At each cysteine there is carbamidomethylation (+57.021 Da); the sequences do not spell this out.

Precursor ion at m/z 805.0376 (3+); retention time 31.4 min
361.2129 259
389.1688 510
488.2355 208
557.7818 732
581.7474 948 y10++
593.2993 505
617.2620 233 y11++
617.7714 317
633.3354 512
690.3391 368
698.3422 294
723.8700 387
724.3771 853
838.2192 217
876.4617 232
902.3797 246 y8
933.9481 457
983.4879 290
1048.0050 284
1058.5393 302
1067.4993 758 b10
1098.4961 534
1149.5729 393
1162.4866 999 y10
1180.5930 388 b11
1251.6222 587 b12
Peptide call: DVEVLHSDTAIAPYGM[+15.9949]DTYGSR, probability 0.60

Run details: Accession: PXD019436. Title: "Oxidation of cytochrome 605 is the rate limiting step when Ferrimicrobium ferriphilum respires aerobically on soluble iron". The sample was obtained from Ferrimicrobium acidiphilum DSM 19497. Protease for the digest: trypsin. Run on Orbitrap Fusion, fragmented with HCD.